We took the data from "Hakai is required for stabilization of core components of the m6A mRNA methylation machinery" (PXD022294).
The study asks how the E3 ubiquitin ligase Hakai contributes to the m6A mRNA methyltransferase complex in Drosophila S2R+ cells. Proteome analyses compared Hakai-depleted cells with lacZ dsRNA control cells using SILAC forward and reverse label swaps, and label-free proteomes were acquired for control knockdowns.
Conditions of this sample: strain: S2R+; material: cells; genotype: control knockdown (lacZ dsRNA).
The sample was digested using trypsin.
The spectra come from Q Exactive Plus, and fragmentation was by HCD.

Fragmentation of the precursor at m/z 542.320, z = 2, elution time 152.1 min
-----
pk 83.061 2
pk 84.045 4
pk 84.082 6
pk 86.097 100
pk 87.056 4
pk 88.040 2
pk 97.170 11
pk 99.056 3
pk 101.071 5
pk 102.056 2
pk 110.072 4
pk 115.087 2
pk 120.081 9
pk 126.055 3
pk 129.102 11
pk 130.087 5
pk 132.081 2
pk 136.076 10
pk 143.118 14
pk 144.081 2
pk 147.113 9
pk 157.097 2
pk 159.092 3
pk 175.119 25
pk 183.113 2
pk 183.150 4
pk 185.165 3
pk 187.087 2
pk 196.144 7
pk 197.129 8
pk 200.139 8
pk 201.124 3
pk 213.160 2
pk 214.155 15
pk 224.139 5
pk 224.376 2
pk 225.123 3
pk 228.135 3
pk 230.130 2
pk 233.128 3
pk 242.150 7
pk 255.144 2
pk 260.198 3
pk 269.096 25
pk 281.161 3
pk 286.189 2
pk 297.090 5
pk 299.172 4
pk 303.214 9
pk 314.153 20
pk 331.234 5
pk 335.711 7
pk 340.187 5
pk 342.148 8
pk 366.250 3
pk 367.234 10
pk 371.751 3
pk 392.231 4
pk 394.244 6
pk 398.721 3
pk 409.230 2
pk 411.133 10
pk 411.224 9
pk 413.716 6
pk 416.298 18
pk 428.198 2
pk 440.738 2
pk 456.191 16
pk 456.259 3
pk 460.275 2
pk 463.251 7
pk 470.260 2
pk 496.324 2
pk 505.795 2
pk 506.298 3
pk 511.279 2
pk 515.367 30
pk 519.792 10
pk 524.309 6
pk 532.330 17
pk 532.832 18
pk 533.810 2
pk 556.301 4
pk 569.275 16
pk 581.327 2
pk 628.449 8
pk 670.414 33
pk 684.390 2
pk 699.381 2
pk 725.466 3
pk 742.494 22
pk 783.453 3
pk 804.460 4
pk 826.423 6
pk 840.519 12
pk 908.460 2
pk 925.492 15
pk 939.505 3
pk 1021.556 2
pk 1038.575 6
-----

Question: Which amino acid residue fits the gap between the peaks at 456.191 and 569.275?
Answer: The gap equals 113.084 and corresponds to leucine or isoleucine (L/I), which has a residue mass of 113.084.

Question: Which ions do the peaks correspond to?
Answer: y1 +R 175.119, y2 +K 303.214, y3 +L 416.298, y4 +V 515.367, y5 +I 628.449, y6 +N 742.494, y6 2+ 371.751, b2 +C[Nethylmaleimide]I 342.148, b3 +N 456.191, b4 +I 569.275, y2-NH3 286.189, y6-NH3 725.466, a2 314.153, a3 428.198, precursor-NH3 2+ 533.810, imm. K-NH3 84.082, imm. L/I 86.097, imm. N 87.056

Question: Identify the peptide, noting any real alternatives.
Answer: C[Nethylmaleimide]INIVLKR [99%]
Another precursor seems to contribute: QLGIPLEAIK [z=2] - y1 147.113, b2 242.150, y2 260.198, b3 299.172, y3 331.234, y4 460.275, y6 670.414, y8 840.519